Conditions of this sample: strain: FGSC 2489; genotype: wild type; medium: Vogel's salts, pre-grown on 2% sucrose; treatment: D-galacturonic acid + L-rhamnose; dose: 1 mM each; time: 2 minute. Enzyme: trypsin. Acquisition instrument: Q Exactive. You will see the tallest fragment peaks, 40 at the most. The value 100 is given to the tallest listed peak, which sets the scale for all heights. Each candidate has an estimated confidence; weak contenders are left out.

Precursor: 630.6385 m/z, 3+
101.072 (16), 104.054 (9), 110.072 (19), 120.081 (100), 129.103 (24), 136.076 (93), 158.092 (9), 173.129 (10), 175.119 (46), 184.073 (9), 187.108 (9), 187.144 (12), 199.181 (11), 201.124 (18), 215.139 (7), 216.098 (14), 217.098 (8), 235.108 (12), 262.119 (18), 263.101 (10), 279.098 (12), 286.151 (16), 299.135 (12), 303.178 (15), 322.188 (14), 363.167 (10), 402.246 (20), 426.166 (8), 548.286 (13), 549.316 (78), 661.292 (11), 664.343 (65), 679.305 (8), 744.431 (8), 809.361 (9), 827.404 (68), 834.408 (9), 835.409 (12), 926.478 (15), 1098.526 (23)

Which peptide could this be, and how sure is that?
1. FNTSQTIGDVYDFVQR, firm

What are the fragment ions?
y1 (175.119); y2 (303.178); y3 (402.246); y4 (549.316); y5 (664.343); y6 (827.404); y7 (926.478); y9 (1098.526); b2 (262.119); b3 (363.167); b6 (679.305); y1-NH3 (158.092); y2-NH3 (286.151); b6-H2O (661.292); internal TI-CO (187.144); internal TI (215.139); internal NT (216.098); internal DF-CO (235.108); internal DF (263.101); internal YD (279.098); internal YDF (426.166); imm(Q) (101.072); imm(F) (120.081); imm(Y) (136.076)

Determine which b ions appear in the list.
b2, b3 and b6.

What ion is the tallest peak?
The peak at m/z 120.081 comes from imm(F), that is, the immonium ion of phenylalanine.

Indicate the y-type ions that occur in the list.
y1, y2, y3, y4, y5, y6, y7 and y9.

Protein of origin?
SEP-domain-containing protein (NCU01100, Q1K877), residues 373 to 388.